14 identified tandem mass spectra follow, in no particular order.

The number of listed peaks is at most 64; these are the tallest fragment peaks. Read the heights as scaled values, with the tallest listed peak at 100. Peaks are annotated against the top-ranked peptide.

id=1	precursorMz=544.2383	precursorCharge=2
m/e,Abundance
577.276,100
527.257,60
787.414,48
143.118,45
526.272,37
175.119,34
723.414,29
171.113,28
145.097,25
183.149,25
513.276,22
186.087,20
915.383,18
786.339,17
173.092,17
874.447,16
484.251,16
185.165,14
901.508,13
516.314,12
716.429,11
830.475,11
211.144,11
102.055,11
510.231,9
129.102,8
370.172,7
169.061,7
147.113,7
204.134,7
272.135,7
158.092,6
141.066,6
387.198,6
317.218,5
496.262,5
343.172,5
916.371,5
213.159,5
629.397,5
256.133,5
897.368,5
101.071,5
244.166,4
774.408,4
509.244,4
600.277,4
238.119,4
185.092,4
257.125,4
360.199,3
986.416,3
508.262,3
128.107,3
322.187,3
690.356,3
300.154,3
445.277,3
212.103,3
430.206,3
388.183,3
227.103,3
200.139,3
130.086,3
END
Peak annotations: 175.119 y1 | 322.187 y2 | 600.277 y4 | 786.339 y6 | 915.383 y7 | 986.416 y8 | 173.092 b2 | 158.092 y1-NH3 | 897.368 y7-H2O | 145.097 a2 | 102.055 imm. E
Suggested sequence: TAEGEDYFR (99%)
Error: +0.2 ppm
Explained intensity: 17%

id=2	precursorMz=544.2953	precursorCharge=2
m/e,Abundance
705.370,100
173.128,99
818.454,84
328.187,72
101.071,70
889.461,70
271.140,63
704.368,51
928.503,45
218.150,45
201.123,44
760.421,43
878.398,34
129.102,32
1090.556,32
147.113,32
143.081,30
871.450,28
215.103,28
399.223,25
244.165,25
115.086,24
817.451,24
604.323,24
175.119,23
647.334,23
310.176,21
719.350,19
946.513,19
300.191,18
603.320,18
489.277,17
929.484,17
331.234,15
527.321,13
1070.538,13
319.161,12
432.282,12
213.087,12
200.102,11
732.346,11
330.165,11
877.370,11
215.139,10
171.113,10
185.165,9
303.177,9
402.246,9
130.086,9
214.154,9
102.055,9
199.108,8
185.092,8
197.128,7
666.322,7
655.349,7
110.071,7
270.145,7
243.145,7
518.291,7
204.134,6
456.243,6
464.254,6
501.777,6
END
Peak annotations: 175.119 y1 | 303.177 y2 | 402.246 y3 | 489.277 y4 | 603.320 y5 | 704.368 y6 | 817.451 y7 | 143.081 b2 | 271.140 b3 | 464.254 y8-H2O^2 | 115.086 a2 | 243.145 a3 | 101.071 imm. Q
Suggested sequence: AAQITNSVQR (99%)
Error: -2.0 ppm
Explained intensity: 22%

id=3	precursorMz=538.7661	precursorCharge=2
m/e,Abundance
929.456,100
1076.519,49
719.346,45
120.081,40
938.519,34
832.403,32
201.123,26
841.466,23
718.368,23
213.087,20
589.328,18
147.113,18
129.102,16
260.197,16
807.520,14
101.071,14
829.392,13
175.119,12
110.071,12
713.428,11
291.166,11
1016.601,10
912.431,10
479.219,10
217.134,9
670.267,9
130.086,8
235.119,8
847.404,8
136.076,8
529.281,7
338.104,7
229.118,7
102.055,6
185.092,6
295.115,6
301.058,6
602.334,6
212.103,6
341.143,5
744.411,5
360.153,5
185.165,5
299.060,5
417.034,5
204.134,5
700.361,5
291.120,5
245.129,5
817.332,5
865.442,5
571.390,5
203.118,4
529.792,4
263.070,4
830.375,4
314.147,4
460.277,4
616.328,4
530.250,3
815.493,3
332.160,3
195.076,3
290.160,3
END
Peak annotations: 147.113 y1 | 260.197 y2 | 460.277 y4 | 718.368 y6 | 832.403 y7 | 929.456 y8 | 245.129 b2 | 817.332 b7 | 129.102 y1-H2O | 130.086 y1-NH3 | 912.431 y8-NH3 | 217.134 a2 | 530.250 p-NH3^2 | 1076.519 p | 341.143 internal-PNE | 670.267 internal-PNEEAE | 102.055 imm. E | 120.081 imm. F
Suggested sequence: FPNEEAEIK (99%)
Error: -0.9 ppm
Explained intensity: 45%

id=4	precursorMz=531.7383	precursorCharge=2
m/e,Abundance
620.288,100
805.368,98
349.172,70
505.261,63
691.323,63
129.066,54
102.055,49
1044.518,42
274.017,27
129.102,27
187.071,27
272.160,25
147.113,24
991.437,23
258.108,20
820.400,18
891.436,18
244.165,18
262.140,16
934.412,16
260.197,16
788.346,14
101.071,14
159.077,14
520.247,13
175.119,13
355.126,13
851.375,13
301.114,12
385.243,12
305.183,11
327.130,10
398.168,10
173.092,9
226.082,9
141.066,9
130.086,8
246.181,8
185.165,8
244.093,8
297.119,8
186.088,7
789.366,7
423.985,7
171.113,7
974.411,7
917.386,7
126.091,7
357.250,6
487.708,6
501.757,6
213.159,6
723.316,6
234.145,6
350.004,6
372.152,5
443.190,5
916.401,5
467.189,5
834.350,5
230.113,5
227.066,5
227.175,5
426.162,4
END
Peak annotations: 147.113 y1 | 262.140 y2 | 349.172 y3 | 505.261 y5 | 620.288 y6 | 691.323 y7 | 805.368 y8 | 934.412 y9 | 991.437 y10 | 129.066 b2 | 258.108 b3 | 372.152 b4 | 443.190 b5 | 129.102 y1-H2O | 130.086 y1-NH3 | 788.346 y8-NH3 | 916.401 y9-H2O | 917.386 y9-NH3 | 974.411 y10-NH3 | 487.708 y10-NH3^2 | 355.126 b4-NH3 | 426.162 b5-NH3 | 101.071 a2 | 230.113 a3 | 159.077 internal-GE-CO | 186.088 internal-NA | 187.071 internal-GE | 226.082 internal-EN-H2O | 244.093 internal-EN | 301.114 internal-GEN | 102.055 imm. E
Suggested sequence: AGENADGVSDK (99%)
Error: -0.5 ppm
Explained intensity: 68%

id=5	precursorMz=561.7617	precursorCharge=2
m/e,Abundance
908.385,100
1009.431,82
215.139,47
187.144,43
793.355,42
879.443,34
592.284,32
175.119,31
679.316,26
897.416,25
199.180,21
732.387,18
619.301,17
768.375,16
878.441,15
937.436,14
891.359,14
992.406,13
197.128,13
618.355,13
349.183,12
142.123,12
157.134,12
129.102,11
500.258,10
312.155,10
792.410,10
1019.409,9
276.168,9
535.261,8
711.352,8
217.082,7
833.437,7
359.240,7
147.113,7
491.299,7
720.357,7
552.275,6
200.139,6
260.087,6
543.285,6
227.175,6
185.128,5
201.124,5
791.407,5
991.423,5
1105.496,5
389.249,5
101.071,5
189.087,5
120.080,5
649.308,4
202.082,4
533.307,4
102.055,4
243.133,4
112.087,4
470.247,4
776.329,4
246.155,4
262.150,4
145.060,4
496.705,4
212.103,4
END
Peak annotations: 175.119 y1 | 262.150 y2 | 349.183 y3 | 535.261 y4 | 592.284 y5 | 679.316 y6 | 793.355 y7 | 908.385 y8 | 1009.431 y9 | 215.139 b2 | 776.329 y7-NH3 | 891.359 y8-NH3 | 991.423 y9-H2O | 992.406 y9-NH3 | 496.705 y9-NH3^2 | 197.128 b2-H2O | 312.155 b3-H2O | 187.144 a2 | 145.060 internal-SG | 189.087 internal-TD-CO | 202.082 internal-NS | 217.082 internal-TD | 112.087 imm. R-NH3
Suggested sequence: ITDNSGWSSR (99%)
Error: -1.2 ppm
Explained intensity: 57%

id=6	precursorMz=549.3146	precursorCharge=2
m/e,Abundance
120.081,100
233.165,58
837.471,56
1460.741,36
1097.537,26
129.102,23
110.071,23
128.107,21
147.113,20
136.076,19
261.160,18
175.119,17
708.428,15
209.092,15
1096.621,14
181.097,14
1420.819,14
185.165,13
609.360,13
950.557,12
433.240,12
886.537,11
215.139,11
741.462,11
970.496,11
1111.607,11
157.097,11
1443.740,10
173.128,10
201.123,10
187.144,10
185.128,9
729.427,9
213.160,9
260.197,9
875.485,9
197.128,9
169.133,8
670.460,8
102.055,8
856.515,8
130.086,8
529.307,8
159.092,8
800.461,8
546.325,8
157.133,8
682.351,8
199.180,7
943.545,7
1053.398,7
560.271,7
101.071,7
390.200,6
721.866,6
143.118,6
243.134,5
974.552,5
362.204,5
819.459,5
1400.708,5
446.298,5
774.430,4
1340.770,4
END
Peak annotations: 147.113 y1 | 260.197 y2 | 446.298 y4 | 609.360 y5 | 708.428 y6 | 837.471 y7 | 950.557 y8 | 261.160 b2 | 390.200 b3 | 129.102 y1-H2O | 130.086 y1-NH3 | 215.139 y4-NH3^2 | 819.459 y7-H2O | 233.165 a2 | 362.204 a3 | 185.165 internal-VL-CO | 213.160 internal-VL | 243.134 internal-LE | 102.055 imm. E | 120.081 imm. F | 136.076 imm. Y
Suggested sequence: FLEVYSVLK (99%)
Error: -2.0 ppm
Explained intensity: 48%

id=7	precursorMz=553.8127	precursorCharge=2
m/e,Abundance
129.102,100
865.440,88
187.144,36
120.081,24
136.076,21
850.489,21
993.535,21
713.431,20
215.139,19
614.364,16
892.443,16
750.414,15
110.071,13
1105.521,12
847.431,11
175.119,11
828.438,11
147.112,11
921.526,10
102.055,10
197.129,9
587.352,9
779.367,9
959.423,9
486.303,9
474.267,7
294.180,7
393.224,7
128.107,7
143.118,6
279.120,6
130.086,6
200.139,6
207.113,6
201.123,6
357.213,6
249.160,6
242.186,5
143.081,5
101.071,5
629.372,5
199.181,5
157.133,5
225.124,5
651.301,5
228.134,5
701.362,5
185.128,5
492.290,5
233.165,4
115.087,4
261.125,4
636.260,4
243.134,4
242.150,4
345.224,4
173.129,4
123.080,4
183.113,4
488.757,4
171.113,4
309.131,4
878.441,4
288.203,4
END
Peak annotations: 175.119 y1 | 288.203 y2 | 345.224 y3 | 474.267 y4 | 587.352 y5 | 294.180 y5^2 | 750.414 y6 | 865.440 y7 | 993.535 y8 | 242.186 b2 | 357.213 b3 | 847.431 y7-H2O | 488.757 y8-NH3^2 | 102.055 imm. E | 136.076 imm. Y
Suggested sequence: LKDYIEGIR (99%)
Error: -2.1 ppm
Explained intensity: 31%

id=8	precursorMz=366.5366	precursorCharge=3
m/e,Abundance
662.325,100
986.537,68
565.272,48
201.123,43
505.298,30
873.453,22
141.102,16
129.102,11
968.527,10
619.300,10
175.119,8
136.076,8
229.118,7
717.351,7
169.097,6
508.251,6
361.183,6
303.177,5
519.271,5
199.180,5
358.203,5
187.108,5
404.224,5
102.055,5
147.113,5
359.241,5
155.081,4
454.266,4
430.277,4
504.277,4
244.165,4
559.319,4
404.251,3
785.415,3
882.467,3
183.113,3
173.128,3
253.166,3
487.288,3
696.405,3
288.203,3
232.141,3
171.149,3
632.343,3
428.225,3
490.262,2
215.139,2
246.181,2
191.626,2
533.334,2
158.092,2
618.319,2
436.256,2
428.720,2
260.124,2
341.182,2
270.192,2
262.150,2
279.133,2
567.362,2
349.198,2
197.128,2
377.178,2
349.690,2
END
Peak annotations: 175.119 y1 | 288.203 y2 | 359.241 y3 | 430.277 y4 | 559.319 y5 | 785.415 y7 | 882.467 y8 | 158.092 y1-NH3 | 270.192 y2-H2O | 361.183 b7-H2O^2 | 102.055 imm. E
Suggested sequence: SKPPEEAALR (90%)
Error: +0.3 ppm
Explained intensity: 8%

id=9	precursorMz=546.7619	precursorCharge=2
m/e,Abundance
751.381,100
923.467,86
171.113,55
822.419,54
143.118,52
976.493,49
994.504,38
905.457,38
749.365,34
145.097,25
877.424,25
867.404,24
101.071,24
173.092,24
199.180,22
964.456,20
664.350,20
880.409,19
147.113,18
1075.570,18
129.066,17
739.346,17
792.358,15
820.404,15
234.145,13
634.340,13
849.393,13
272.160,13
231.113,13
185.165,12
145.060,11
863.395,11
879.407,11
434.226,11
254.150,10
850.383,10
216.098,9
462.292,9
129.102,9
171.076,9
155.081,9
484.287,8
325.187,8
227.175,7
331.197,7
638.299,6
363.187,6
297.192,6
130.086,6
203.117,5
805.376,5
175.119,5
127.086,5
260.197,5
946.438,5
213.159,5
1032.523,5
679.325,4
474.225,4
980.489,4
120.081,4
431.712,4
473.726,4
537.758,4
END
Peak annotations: 147.113 y1 | 234.145 y2 | 363.187 y3 | 434.226 y4 | 634.340 y6 | 749.365 y7 | 820.404 y8 | 877.424 y9 | 964.456 y10 | 129.066 b2 | 216.098 b3 | 129.102 y1-H2O | 130.086 y1-NH3 | 946.438 y10-H2O | 473.726 y10-H2O^2 | 101.071 a2 | 537.758 p-H2O^2 | 254.150 internal-SLA-H2O | 272.160 internal-SLA | 474.225 y10-H2O^2 isotope
Suggested sequence: GASGADSLAESK (99%)
Error: -0.2 ppm
Explained intensity: 23%

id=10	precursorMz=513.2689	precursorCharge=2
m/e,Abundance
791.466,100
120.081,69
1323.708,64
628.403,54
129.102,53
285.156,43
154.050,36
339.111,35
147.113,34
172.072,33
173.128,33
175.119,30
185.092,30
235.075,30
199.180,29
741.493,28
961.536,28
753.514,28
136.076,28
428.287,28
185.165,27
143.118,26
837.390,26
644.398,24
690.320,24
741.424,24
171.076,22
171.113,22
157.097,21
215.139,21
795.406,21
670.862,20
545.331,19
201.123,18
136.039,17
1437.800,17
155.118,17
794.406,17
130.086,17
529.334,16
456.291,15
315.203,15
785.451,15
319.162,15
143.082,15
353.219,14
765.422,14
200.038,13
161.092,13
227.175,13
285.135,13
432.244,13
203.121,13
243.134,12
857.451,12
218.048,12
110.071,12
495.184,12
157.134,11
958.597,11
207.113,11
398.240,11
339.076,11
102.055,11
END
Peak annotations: 147.113 y1 | 319.162 y3 | 432.244 y4 | 545.331 y5 | 644.398 y6 | 791.466 y7 | 235.075 b2 | 129.102 y1-H2O | 130.086 y1-NH3 | 171.076 b2-CH4SO | 120.081 imm. F
Suggested sequence: SM(ox)FVIIGDK (99%)
Error: -3.0 ppm
Explained intensity: 26%

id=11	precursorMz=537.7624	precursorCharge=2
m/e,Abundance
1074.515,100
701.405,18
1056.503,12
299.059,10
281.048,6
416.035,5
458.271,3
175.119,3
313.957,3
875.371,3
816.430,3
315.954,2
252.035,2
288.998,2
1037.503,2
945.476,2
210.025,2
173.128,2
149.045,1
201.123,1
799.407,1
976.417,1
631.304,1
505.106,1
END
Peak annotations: 175.119 y1 | 458.271 y4 | 701.405 y6 | 816.430 y7 | 945.476 y8 | 799.407 y7-NH3 | 1074.515 p
Suggested sequence: EEDSRPVSR (99%)
Error: +0.1 ppm
Explained intensity: 70%

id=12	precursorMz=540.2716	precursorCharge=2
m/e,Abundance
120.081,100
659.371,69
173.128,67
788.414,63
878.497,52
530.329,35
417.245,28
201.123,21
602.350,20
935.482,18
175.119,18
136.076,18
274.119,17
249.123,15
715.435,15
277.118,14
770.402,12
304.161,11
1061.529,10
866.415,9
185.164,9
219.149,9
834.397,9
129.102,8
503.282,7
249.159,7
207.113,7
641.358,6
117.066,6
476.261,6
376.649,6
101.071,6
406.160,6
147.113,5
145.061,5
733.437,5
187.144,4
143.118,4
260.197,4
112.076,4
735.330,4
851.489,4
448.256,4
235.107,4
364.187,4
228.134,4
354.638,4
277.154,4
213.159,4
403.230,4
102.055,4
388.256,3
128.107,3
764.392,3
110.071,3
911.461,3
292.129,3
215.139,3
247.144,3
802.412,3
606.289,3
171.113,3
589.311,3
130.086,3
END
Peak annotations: 175.119 y1 | 304.161 y2 | 417.245 y3 | 530.329 y4 | 659.371 y5 | 788.414 y6 | 935.482 y7 | 145.061 b2 | 292.129 b3 | 641.358 y5-H2O | 770.402 y6-H2O | 274.119 b3-H2O | 117.066 a2 | 207.113 internal-SF-CO | 235.107 internal-SF | 249.123 internal-FE-CO | 277.118 internal-FE | 406.160 internal-FEE | 102.055 imm. E | 120.081 imm. F
Suggested sequence: GSFEEIIER (99%)
Error: -0.8 ppm
Explained intensity: 54%

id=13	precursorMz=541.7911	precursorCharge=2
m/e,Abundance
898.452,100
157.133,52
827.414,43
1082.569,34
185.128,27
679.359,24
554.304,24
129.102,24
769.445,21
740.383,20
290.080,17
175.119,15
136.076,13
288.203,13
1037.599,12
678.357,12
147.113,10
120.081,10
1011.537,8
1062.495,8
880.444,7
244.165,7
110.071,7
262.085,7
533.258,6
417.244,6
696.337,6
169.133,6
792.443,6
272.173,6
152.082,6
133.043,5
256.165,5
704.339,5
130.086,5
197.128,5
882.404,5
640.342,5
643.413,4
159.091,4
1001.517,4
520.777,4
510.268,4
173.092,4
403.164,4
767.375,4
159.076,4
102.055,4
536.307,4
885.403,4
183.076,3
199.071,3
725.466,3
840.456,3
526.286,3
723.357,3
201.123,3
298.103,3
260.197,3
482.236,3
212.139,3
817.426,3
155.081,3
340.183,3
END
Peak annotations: 175.119 y1 | 288.203 y2 | 417.244 y3 | 554.304 y4 | 740.383 y5 | 827.414 y6 | 898.452 y7 | 1011.537 y8 | 185.128 b2 | 256.165 b3 | 723.357 y5-NH3 | 880.444 y7-H2O | 157.133 a2 | 1082.569 p | 159.076 internal-AS | 102.055 imm. E | 110.071 imm. H | 159.091 imm. W
Suggested sequence: AIASWHEIR (99%)
Error: +0.7 ppm
Explained intensity: 55%

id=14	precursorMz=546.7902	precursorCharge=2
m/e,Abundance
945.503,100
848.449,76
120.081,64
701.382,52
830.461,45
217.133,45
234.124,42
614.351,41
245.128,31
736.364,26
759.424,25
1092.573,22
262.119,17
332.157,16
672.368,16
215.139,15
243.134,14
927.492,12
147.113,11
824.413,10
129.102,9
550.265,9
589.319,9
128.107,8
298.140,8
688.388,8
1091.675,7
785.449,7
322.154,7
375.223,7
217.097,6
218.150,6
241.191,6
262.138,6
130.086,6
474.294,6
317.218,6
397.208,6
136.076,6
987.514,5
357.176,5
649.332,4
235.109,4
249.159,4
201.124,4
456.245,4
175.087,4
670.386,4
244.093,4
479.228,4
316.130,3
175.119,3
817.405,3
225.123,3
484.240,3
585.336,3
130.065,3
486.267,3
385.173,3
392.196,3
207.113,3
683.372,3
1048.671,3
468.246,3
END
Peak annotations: 147.113 y1 | 218.150 y2 | 317.218 y3 | 614.351 y6 | 701.382 y7 | 848.449 y8 | 945.503 y9 | 245.128 b2 | 392.196 b3 | 479.228 b4 | 129.102 y1-H2O | 130.086 y1-NH3 | 201.124 y2-NH3 | 683.372 y7-H2O | 927.492 y9-H2O | 217.133 a2 | 1092.573 p | 207.113 internal-FS-CO | 217.097 internal-FS-H2O | 235.109 internal-FS | 298.140 internal-PAE | 385.173 internal-SPAE | 397.208 internal-PAEV | 468.246 internal-PAEVA | 120.081 imm. F
Suggested sequence: FPFSPAEVAK (99%)
Error: +0.6 ppm
Explained intensity: 59%

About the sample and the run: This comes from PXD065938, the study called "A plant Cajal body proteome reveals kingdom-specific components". Organism(s): Nicotiana benthamiana. The protease here was trypsin. Note that fragments of known charge are reported as if singly charged.